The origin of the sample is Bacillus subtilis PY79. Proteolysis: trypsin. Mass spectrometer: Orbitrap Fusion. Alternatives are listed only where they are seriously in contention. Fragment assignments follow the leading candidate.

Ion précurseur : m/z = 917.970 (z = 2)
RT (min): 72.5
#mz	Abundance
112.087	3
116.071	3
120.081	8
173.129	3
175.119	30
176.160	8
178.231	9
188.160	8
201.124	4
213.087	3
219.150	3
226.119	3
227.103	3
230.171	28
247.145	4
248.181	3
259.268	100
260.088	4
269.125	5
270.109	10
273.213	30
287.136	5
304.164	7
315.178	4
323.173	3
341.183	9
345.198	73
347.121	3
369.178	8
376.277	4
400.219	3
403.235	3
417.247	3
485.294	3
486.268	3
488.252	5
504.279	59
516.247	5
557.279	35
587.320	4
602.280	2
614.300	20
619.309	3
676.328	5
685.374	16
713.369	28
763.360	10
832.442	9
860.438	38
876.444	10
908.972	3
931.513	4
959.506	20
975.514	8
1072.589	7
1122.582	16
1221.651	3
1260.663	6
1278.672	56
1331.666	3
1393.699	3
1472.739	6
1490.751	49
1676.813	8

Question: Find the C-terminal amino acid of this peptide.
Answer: Arginine (R).

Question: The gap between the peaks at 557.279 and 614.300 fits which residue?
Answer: Difference 57.021, in line with glycine (G) (residue mass 57.021).

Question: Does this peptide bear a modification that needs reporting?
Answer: Yes. Modification list: a TMT 6/10/11-plex tag on the N-terminus.

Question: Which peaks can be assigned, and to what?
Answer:
* 175.119 = y(1)
* 304.164 = y(2)
* 417.247 = y(3)
* 504.279 = y(4)
* 619.309 = y(5)
* 676.328 = y(6)
* 763.360 = y(7)
* 876.444 = y(8)
* 975.514 = y(9)
* 1122.582 = y(10)
* 1221.651 = y(11)
* 1278.672 = y(12)
* 1393.699 = y(13)
* 1490.751 = y(14)
* 345.198 = b(1)
* 557.279 = b(3)
* 614.300 = b(4)
* 713.369 = b(5)
* 860.438 = b(6)
* 959.506 = b(7)
* 1072.589 = b(8)
* 1331.666 = b(11)
* 287.136 = y(2)-NH3
* 400.219 = y(3)-NH3
* 486.268 = y(4)-H2O
* 602.280 = y(5)-NH3
* 1260.663 = y(12)-H2O
* 1472.739 = y(14)-H2O
* 685.374 = a(5)
* 832.442 = a(6)
* 931.513 = a(7)
* 908.972 = p-H2O(2+)
* 173.129 = internal LS-CO
* 201.124 = internal LS
* 213.087 = internal PD
* 219.150 = internal VF-CO
* 247.145 = internal VF
* 260.088 = internal SGD
* 270.109 = internal PDG
* 347.121 = internal SGDS
* 369.178 = internal PDGV
* 403.235 = internal GVFV
* 516.247 = internal PDGVF
* 112.087 = R-NH3 immonium
* 120.081 = F immonium
* 230.171 = intact tag

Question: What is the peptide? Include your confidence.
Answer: [TMT6plex]-DPDGVFVLSGDSLER
Conf.: firm, 99%

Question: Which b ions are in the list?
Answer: b1, b3, b4, b5, b6, b7, b8 and b11.